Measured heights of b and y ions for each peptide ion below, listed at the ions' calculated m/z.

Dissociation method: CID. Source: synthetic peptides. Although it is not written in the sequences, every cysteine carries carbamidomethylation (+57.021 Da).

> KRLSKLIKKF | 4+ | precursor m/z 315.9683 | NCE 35
1) 143.1053; 2 = b2++
2) 162.4447; 1 = b4+++
3) 166.0863; 31 = y1
4) 199.6473; 10 = b3++
5) 205.1430; 2 = b5+++
6) 211.6417; 2 = y3++
7) 242.8377; 5 = b6+++
8) 243.1634; 5 = b4++
9) 259.5179; 2 = y6+++
10) 268.1837; 40 = y4++
11) 280.5323; 4 = b7+++
12) 288.5286; 3 = y7+++
13) 294.1812; 16 = y2
14) 323.2307; 4 = b8+++
15) 324.7258; 16 = y5++
16) 326.2233; 17 = y8+++
17) 363.7529; 4 = b6++
18) 378.2570; 100 = y9+++
19) 388.7733; 14 = y6++
20) 398.2874; 7 = b3
21) 420.2949; 5 = b7++
22) 422.2762; 27 = y3
23) 432.2893; 19 = y7++
24) 484.3424; 31 = b8++
25) 485.3195; 20 = b4
26) 488.8313; 66 = y8++
27) 535.3602; 9 = y4
28) 548.3899; 11 = b9++
29) 566.8819; 1 = y9++
30) 613.4144; 1 = b5
31) 648.4443; 1 = y5
32) 776.5392; 1 = y6
33) 839.5825; 1 = b7
34) 863.5713; 1 = y7

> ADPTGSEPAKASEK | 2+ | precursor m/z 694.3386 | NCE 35
1) 276.1554; 1 = y2
2) 284.1241; 1 = b3
3) 363.1874; 1 = y3
4) 365.7083; 1 = y7++
5) 385.1718; 1 = b4
6) 430.2296; 1 = y8++
7) 434.2245; 2 = y4
8) 442.1932; 1 = b5
9) 473.7456; 1 = y9++
10) 502.2564; 2 = y10++
11) 513.2485; 1 = b11++
12) 529.2253; 1 = b6
13) 552.7802; 1 = y11++
14) 562.3195; 1 = y5
15) 601.3066; 100 = y12++
16) 621.2858; 1 = b13++
17) 633.3566; 1 = y6
18) 658.2679; 4 = b7
19) 730.4094; 8 = y7
20) 755.3206; 1 = b8
21) 826.3577; 1 = b9
22) 859.4520; 2 = y8
23) 946.4840; 2 = y9
24) 954.4527; 1 = b10
25) 1003.5055; 4 = y10
26) 1025.4899; 1 = b11
27) 1104.5531; 1 = y11
28) 1112.5219; 1 = b12
29) 1201.6060; 1 = y12
30) 1241.5645; 1 = b13
31) 1316.6328; 1 = y13

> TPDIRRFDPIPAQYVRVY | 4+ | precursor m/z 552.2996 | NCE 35
1) 182.0812; 2 = y1
2) 199.1077; 1 = b2
3) 219.1290; 1 = y3++
4) 247.1452; 1 = b6+++
5) 268.6632; 3 = y4++
6) 281.1496; 1 = y2
7) 292.1635; 1 = b5++
8) 296.1680; 1 = b7+++
9) 314.1347; 1 = b3
10) 334.5103; 1 = b8+++
11) 350.1949; 18 = y5++
12) 366.8612; 1 = b9+++
13) 370.2141; 1 = b6++
14) 404.5559; 1 = b10+++
15) 414.2242; 8 = y6++
16) 427.2187; 1 = b4
17) 437.2507; 30 = y3
18) 501.2618; 5 = b8++
19) 536.3191; 27 = y4
20) 557.6265; 4 = b14+++
21) 583.3198; 1 = b5
22) 590.6493; 7 = b15+++
23) 603.3375; 2 = y10++
24) 606.3302; 71 = b10++
25) 631.6880; 1 = y15+++
26) 642.6830; 4 = b16+++
27) 654.8566; 1 = b11++
28) 670.0303; 1 = y16+++
29) 690.3751; 82 = b12++
30) 699.3824; 90 = y5
31) 702.3812; 1 = y17+++
32) 734.3852; 1 = y12++
33) 739.4210; 1 = b6
34) 754.4044; 100 = b13++
35) 812.4357; 1 = y13++
36) 827.4410; 6 = y6
37) 835.9361; 16 = b14++
38) 890.4863; 1 = y14++
39) 898.4781; 1 = y7
40) 995.5309; 1 = y8
41) 1001.5163; 1 = b8
42) 1205.6677; 1 = y10

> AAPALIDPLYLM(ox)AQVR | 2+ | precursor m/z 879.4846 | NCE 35
1) 274.1874; 1 = y2
2) 311.1714; 3 = b4
3) 402.2459; 2 = y3
4) 424.2554; 15 = b5
5) 473.2831; 4 = y4
6) 505.2786; 1 = y8++
7) 537.3395; 21 = b6
8) 553.8050; 1 = y9++
9) 611.3184; 1 = y10++
10) 620.3185; 7 = y5
11) 652.3665; 14 = b7
12) 667.8605; 1 = y11++
13) 724.4025; 2 = y12++
14) 733.4025; 12 = y6
15) 749.4192; 1 = b8
16) 759.9211; 1 = y13++
17) 808.4474; 100 = y14++
18) 843.9660; 1 = y15++
19) 862.5033; 5 = b9
20) 896.4658; 8 = y7
21) 1009.5499; 2 = y8
22) 1025.5667; 8 = b10
23) 1106.6027; 65 = y9
24) 1138.6506; 5 = b11
25) 1221.6296; 63 = y10
26) 1285.6860; 3 = b12
27) 1334.7137; 24 = y11
28) 1356.7231; 2 = b13
29) 1447.7977; 3 = y12
30) 1484.7817; 2 = b14
31) 1518.8348; 1 = y13
32) 1583.8502; 2 = b15
33) 1615.8876; 1 = y14

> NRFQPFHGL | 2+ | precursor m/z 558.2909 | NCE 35
1) 189.1234; 1 = y2
2) 237.1290; 1 = y4++
3) 271.1513; 4 = b2
4) 273.6428; 1 = b4++
5) 322.1692; 5 = b5++
6) 326.1823; 26 = y3
7) 395.7034; 5 = b6++
8) 418.2197; 5 = b3
9) 423.2189; 1 = y7++
10) 464.2328; 100 = b7++
11) 473.2507; 5 = y4
12) 492.7436; 67 = b8++
13) 546.2783; 58 = b4
14) 570.3035; 28 = y5
15) 643.3311; 4 = b5
16) 698.3621; 1 = y6
17) 790.3995; 68 = b6
18) 845.4304; 5 = y7
19) 927.4584; 4 = b7
20) 984.4799; 1 = b8
21) 1001.5316; 1 = y8

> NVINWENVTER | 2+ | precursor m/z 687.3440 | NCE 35
1) 214.1186; 14 = b2
2) 304.1616; 7 = y2
3) 327.2027; 33 = b3
4) 405.2092; 41 = y3
5) 441.2456; 10 = b4
6) 467.2249; 1 = y7++
7) 504.2776; 10 = y4
8) 524.2463; 3 = y8++
9) 580.7884; 60 = y9++
10) 618.3206; 37 = y5
11) 627.3250; 29 = b5
12) 630.3226; 4 = y10++
13) 747.3632; 53 = y6
14) 756.3675; 11 = b6
15) 870.4105; 3 = b7
16) 933.4424; 51 = y7
17) 969.4789; 16 = b8
18) 1047.4854; 100 = y8
19) 1070.5265; 4 = b9
20) 1160.5695; 64 = y9
21) 1199.5691; 3 = b10
22) 1259.6378; 1 = y10

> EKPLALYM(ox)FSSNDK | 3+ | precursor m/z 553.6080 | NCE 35
1) 178.1024; 1 = b3++
2) 188.5950; 1 = y3++
3) 232.1110; 1 = y4++
4) 234.6445; 1 = b4++
5) 258.1448; 2 = b2
6) 262.1397; 6 = y2
7) 270.1630; 1 = b5++
8) 275.6270; 3 = y5++
9) 326.7050; 1 = b6++
10) 355.1976; 1 = b3
11) 376.1827; 10 = y3
12) 463.2147; 31 = y4
13) 468.2816; 10 = b4
14) 539.3188; 8 = b5
15) 550.2467; 1 = y5
16) 555.2886; 1 = b9++
17) 560.7526; 14 = y9++
18) 596.2712; 21 = y10++
19) 598.8046; 11 = b10++
20) 642.3207; 4 = b11++
21) 652.4028; 17 = b6
22) 652.8132; 17 = y11++
23) 697.3151; 100 = y6
24) 699.3421; 16 = b12++
25) 701.3396; 99 = y12++
26) 756.8556; 7 = b13++
27) 765.3871; 1 = y13++
28) 815.4662; 9 = b7
29) 844.3505; 38 = y7
30) 962.5016; 4 = b8
31) 1007.4139; 7 = y8
32) 1109.5699; 1 = b9
33) 1120.4979; 1 = y9
34) 1191.5350; 1 = y10
35) 1196.6021; 1 = b10

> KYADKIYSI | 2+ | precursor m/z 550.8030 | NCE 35
1) 219.1339; 22 = y2
2) 292.1656; 9 = b2
3) 312.1918; 1 = y5++
4) 360.2080; 1 = b6++
5) 363.2027; 5 = b3
6) 382.1973; 12 = y3
7) 405.2238; 1 = y7++
8) 441.7396; 17 = b7++
9) 478.2296; 24 = b4
10) 485.2556; 32 = b8++
11) 486.7555; 3 = y8++
12) 495.2813; 12 = y4
13) 606.3246; 11 = b5
14) 623.3763; 18 = y5
15) 719.4086; 24 = b6
16) 738.4033; 14 = y6
17) 809.4404; 64 = y7
18) 882.4720; 32 = b7
19) 969.5040; 4 = b8
20) 972.5037; 100 = y8

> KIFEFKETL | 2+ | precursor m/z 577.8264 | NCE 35
1) 233.1496; 16 = y2
2) 242.1863; 11 = b2
3) 319.1814; 1 = y5++
4) 333.1865; 1 = b5++
5) 362.1922; 3 = y3
6) 383.7027; 1 = y6++
7) 389.2547; 9 = b3
8) 397.2340; 1 = b6++
9) 457.2369; 1 = y7++
10) 461.7553; 7 = b7++
11) 490.2871; 24 = y4
12) 512.2791; 41 = b8++
13) 513.7789; 1 = y8++
14) 518.2973; 18 = b4
15) 637.3555; 41 = y5
16) 665.3657; 26 = b5
17) 766.3981; 19 = y6
18) 793.4607; 21 = b6
19) 913.4666; 100 = y7
20) 922.5033; 16 = b7
21) 1023.5510; 3 = b8
22) 1026.5507; 47 = y8

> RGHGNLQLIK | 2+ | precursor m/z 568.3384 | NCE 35
1) 214.1299; 1 = b2
2) 260.1969; 9 = y2
3) 261.6302; 3 = b5++
4) 318.1722; 5 = b6++
5) 351.1888; 2 = b3
6) 364.7369; 1 = y6++
7) 373.2809; 15 = y3
8) 382.2015; 100 = b7++
9) 393.2476; 1 = y7++
10) 408.2102; 1 = b4
11) 438.7436; 97 = b8++
12) 461.7771; 1 = y8++
13) 490.2878; 2 = y9++
14) 495.2856; 17 = b9++
15) 501.3395; 2 = y4
16) 522.2532; 5 = b5
17) 614.4236; 1 = y5
18) 635.3372; 9 = b6
19) 728.4665; 1 = y6
20) 763.3958; 30 = b7
21) 785.4880; 3 = y7
22) 876.4799; 43 = b8
23) 922.5469; 2 = y8
24) 979.5684; 3 = y9
25) 989.5639; 38 = b9

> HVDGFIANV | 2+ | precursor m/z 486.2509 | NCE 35
1) 205.0951; 1 = b4++
2) 232.1292; 29 = y2
3) 237.1346; 1 = b2
4) 278.6294; 1 = b5++
5) 303.1663; 21 = y3
6) 335.1714; 9 = b6++
7) 352.1616; 1 = b3
8) 370.6899; 51 = b7++
9) 409.1830; 2 = b4
10) 416.2504; 10 = y4
11) 427.7114; 46 = b8++
12) 556.2514; 21 = b5
13) 563.3188; 1 = y5
14) 620.3402; 1 = y6
15) 669.3355; 100 = b6
16) 735.3672; 1 = y7
17) 740.3726; 65 = b7
18) 834.4356; 1 = y8
19) 854.4155; 36 = b8

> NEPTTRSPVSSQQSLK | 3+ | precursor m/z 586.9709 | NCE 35
1) 244.0928; 6 = b2
2) 260.1969; 1 = y2
3) 302.1767; 1 = y5++
4) 341.1456; 1 = b3
5) 345.6927; 1 = y6++
6) 347.2289; 1 = y3
7) 350.1747; 1 = b6++
8) 389.2087; 1 = y7++
9) 393.6907; 1 = b7++
10) 438.7429; 1 = y8++
11) 442.1932; 1 = b4
12) 442.2170; 1 = b8++
13) 475.2875; 1 = y4
14) 487.2693; 1 = y9++
15) 491.7513; 2 = b9++
16) 530.7853; 1 = y10++
17) 535.2673; 1 = b10++
18) 543.2409; 1 = b5
19) 578.7833; 1 = b11++
20) 603.3461; 1 = y5
21) 608.8359; 1 = y11++
22) 642.8126; 1 = b12++
23) 659.3597; 1 = y12++
24) 690.3781; 1 = y6
25) 699.3420; 1 = b6
26) 706.8419; 1 = b13++
27) 709.8835; 1 = y13++
28) 750.3578; 1 = b14++
29) 758.4099; 100 = y14++
30) 777.4101; 3 = y7
31) 786.3741; 1 = b7
32) 806.8999; 1 = b15++
33) 822.9312; 1 = y15++
34) 876.4785; 1 = y8
35) 973.5313; 1 = y9
36) 982.4952; 1 = b9
37) 1060.5634; 1 = y10
38) 1069.5272; 1 = b10